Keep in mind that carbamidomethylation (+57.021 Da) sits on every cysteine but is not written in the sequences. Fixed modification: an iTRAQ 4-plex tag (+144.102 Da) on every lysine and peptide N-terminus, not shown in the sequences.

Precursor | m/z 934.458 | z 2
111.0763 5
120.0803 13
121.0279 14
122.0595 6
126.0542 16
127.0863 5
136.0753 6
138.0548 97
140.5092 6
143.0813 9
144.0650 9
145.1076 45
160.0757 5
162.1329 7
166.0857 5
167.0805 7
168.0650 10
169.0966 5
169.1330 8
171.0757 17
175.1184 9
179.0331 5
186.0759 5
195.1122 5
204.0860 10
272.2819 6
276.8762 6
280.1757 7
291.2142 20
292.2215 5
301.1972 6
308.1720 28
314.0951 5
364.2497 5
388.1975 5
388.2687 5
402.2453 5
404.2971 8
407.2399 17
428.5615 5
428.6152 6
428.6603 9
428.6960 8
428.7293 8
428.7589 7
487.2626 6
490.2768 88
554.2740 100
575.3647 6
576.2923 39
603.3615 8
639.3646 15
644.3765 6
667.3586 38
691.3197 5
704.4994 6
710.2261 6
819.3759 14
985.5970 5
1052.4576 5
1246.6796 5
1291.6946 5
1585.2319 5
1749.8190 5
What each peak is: 175.1184 y1; 576.2923 y4; 691.3197 y5; 819.3759 y6; 308.1720 b1; 407.2399 b2; 554.2740 b3; 667.3586 b4; 490.2768 b3-CH4SO; 603.3615 b4-CH4SO; 280.1757 a1; 639.3646 a4; 136.0753 imm(Y); 145.1076 tag ion
Ranked matches:
#1 YVM[Oxidation]LPVADQDQCIR, probability 99%
Calculated monoisotopic mass: 1866.9090 Da; Intensity explained: 48%; Bonds covered: 8 of 13; Residues the ladder does not order: P5-D8, Q11-I13

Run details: The biological source of the sample is Homo sapiens. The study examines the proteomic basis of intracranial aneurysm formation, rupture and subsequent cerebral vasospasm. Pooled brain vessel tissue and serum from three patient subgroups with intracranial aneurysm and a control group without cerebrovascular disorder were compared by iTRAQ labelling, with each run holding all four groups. Sample conditions: material: brain vessel tissue; groups in itraq mix: control and three intracranial aneurysm subgroups (pooled). The peptides come from proteins digested with trypsin. Fragmentation: HCD; instrument: LTQ Orbitrap.